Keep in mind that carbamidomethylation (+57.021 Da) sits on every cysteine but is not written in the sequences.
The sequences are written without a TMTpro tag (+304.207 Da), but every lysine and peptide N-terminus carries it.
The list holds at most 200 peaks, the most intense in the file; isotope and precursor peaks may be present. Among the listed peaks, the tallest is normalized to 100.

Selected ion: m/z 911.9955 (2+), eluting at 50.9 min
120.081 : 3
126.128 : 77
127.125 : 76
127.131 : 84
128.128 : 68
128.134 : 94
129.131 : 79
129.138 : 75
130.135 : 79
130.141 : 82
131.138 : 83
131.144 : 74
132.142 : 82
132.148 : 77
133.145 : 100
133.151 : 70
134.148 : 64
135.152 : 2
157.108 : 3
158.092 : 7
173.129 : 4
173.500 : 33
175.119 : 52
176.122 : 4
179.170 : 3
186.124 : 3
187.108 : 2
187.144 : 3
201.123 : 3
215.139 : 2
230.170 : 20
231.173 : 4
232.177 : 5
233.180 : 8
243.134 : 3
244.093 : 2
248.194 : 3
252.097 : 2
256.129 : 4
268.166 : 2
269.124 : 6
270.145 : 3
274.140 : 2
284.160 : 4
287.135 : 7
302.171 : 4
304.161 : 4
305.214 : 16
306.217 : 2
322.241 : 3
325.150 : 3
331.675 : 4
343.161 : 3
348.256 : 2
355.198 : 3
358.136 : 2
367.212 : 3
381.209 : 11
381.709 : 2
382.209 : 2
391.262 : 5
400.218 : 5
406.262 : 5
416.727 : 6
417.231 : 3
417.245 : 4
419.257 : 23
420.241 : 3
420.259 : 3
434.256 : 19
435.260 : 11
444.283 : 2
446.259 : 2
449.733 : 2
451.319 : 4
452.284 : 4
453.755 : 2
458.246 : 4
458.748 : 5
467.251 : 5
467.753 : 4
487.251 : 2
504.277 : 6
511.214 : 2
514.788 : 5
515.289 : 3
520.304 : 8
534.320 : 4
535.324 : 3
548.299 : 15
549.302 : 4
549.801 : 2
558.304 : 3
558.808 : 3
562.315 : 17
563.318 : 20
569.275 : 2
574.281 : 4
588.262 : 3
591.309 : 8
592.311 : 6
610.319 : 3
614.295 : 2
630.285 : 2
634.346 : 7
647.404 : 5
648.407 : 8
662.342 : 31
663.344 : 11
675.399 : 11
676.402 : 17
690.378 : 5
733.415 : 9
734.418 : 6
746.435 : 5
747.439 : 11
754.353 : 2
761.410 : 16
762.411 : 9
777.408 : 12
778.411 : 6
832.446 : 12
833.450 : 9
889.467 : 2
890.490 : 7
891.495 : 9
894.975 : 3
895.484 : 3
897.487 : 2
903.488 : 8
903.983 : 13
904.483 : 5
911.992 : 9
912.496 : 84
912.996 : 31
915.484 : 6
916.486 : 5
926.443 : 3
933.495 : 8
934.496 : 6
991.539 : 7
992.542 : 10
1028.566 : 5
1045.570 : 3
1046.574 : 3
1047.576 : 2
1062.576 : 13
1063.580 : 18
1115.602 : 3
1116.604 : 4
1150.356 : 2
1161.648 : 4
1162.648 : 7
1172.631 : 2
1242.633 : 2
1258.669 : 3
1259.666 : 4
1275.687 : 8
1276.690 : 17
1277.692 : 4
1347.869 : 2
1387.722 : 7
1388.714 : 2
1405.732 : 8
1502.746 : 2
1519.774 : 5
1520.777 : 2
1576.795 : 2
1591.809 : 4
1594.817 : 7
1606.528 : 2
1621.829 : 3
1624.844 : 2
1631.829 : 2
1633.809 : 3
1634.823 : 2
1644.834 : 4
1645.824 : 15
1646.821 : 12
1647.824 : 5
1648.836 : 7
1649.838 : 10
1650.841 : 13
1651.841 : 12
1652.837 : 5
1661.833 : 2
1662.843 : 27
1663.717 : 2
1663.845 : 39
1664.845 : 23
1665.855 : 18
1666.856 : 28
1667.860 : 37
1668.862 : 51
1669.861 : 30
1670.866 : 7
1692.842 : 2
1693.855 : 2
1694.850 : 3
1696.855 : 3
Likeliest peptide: NENVATLSVSSLER
Confidence in the match: very high
PTMs: only the fixed ones | Molecular formula: C70[13C]7H132N20[15N]2O28 | Monoisotopic mass: 1821.9757 Da | Explained intensity: 64% | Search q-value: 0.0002 | Measured neutral mass: 1821.976 Da | Residues the ladder does not order: none
Peak assignments: 133.145 reporter; 128.134 reporter; 127.131 reporter; 131.138 reporter; 130.141 reporter; 132.142 reporter; 130.135 reporter; 129.131 reporter; 126.128 reporter; 132.148 reporter; 127.125 reporter; 129.138 reporter; 131.144 reporter; 133.151 reporter; 128.128 reporter; 134.148 reporter; 175.119 y1; 662.342 b3; 419.257 b1; 305.214 intact tag; 761.410 b4; 548.299 b2; 1062.576 y10; 903.983 parent-NH3^2+ 13C; 832.446 b5; 777.408 y7; 663.344 b3 13C; 733.415 a4; 762.411 b4 13C; 833.450 b5 13C; 911.992 parent^2+; 520.304 a2; 933.495 b6; 591.309 y5; 903.488 parent-NH3^2+; 1275.687 y12; 158.092 y1-NH3; 287.135 y2-NH3; 991.539 y9; 890.490 y8; 634.346 a3; 915.484 b6-H2O; 504.277 y4; 934.496 b6 13C; 734.418 a4 13C; 778.411 y7 13C; 592.311 y5 13C; 400.218 y3-NH3; 391.262 a1; 1028.566 b7-H2O; 904.483 parent-NH3^2+ 13C2; 916.486 b6-H2O 13C; 690.378 y6; 284.160 TLS-H2O internal; 549.302 b2 13C; 574.281 y5-NH3; 1116.604 b8-H2O 13C; 417.245 y3; 256.129 SVS-H2O internal; 1161.648 y11; 304.161 y2; 302.171 TLS internal; 176.122 y1 13C; 1259.666 y12-NH3 13C; 1258.669 y12-NH3; 343.161 ENV internal; 420.259 b1 13C; 1115.602 b8-H2O; 157.108 y1-H2O; 325.150 ENV-H2O internal; 487.251 y4-NH3; 274.140 SVS internal; 1631.829 b13-NH3; 306.217 intact tag 13C; 135.152 reporter

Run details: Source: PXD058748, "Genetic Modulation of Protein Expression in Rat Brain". Sample origin: Rattus norvegicus. Sample conditions: material: whole brain. Proteolysis: trypsin. Mass spectrometer Orbitrap Fusion, fragmentation HCD.